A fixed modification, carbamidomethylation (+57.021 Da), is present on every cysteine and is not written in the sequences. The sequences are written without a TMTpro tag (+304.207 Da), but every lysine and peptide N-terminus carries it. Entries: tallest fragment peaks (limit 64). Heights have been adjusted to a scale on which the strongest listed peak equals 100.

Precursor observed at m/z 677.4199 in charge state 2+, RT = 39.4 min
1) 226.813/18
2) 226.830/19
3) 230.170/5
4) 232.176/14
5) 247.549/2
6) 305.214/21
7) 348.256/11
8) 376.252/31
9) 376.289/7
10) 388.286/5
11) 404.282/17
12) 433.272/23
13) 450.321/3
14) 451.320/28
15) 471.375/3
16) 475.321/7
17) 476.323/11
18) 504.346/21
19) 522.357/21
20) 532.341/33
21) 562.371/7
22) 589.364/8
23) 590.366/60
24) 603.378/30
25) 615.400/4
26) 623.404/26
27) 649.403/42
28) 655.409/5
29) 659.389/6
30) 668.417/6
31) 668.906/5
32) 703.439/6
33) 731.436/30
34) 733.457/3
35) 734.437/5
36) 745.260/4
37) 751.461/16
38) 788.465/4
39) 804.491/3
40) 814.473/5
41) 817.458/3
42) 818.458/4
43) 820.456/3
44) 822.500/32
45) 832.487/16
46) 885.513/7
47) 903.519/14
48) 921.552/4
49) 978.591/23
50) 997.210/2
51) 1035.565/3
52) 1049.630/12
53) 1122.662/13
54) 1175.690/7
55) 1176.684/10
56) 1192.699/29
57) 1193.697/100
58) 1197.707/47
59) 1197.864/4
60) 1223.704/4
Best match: AGVAQTAK, near certain, 99%
Modifications: only the fixed ones | Formula: C47[13C]14H106N12[15N]4O17 | Share of listed intensity explained: 46% | Cleavages seen: 7 of 7 | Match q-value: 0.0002 | Measured neutral mass: 1352.825 Da
Peak identities:
305.21  cleaved tag
348.26  a1
376.25  b1
433.27  b2
451.32  y1
504.35  a3
522.36  y2
532.34  b3
603.38  b4
623.40  y3
668.42  prec-H2O++
668.91  prec-NH3++
703.44  a5
731.44  b5
733.46  y4-H2O
734.44  y4-NH3
751.46  y4
804.49  y5-H2O
814.47  b6-H2O
822.50  y5
832.49  b6
885.51  b7-H2O
903.52  b7
978.59  y7

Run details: Protein digestion was performed with trypsin. Spectrometer: Orbitrap Fusion Lumos.